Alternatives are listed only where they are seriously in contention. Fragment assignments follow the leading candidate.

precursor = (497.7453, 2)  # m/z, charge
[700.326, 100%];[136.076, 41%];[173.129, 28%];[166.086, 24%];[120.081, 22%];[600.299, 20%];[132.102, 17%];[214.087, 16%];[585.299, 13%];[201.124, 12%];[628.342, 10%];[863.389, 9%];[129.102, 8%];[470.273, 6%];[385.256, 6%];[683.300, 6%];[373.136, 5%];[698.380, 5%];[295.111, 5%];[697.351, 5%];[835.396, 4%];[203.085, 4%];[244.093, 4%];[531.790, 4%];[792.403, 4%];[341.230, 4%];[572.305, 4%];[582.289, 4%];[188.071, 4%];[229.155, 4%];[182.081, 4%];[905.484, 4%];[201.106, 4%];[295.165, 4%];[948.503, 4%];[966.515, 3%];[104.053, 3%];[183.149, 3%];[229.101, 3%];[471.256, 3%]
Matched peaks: 132.102 y1; 136.076 imm(Y); 295.165 y2; 341.230 b3; 470.273 b4; 585.299 b5; 683.300 b6-NH3; 700.326 b6; 835.396 a7; 863.389 b7
Peptide candidates:
1. RLAEDDYL | very strong, 99%
PTMs: none
Formula: C43H67N11O16
Monoisotopic mass: 993.4767 Da
Precursor error: -0.7 ppm
Explained intensity: 47%
Bonds covered: 5 of 7
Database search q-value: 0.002
Protein: Secreted protein (CELE_T08B6.9, Q86MH6)
Protein's organism: Caenorhabditis elegans
Order not fixed by the main ion series: R1-A3

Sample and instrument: Sample organism: Caenorhabditis elegans. The digestion used chymotrypsin.